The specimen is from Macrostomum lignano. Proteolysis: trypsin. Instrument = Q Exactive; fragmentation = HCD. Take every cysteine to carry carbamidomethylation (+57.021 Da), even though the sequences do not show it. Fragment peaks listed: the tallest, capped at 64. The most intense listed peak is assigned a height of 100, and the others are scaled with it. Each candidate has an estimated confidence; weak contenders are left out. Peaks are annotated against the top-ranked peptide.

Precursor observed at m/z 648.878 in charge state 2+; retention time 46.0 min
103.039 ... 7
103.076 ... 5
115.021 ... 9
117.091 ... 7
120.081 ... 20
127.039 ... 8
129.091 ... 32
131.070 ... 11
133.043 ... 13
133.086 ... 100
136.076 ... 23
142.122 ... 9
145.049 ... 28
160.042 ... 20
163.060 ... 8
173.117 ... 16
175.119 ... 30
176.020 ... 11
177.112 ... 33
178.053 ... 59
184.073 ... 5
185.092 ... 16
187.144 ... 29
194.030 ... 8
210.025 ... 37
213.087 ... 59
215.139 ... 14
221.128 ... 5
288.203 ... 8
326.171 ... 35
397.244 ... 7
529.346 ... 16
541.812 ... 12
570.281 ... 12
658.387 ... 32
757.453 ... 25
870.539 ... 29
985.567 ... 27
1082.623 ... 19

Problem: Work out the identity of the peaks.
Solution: 175.119 (y1); 288.203 (y2); 529.346 (y4); 658.387 (y5); 757.453 (y6); 870.539 (y7); 985.567 (y8); 1082.623 (y9); 541.812 (y9++); 215.139 (b2); 187.144 (a2); 326.171 (internal PDL)

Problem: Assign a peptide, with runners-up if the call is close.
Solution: LTPDLVEQLLR (prob. 99%)

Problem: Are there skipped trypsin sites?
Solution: Count: 0.

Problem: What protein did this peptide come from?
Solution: Lactate/malate dehydrogenase C-terminal domain-containing protein (BOX15_Mlig027269g2, A0A267FZK9), residues 581 to 591 (not unique: other genes encoding it, 3).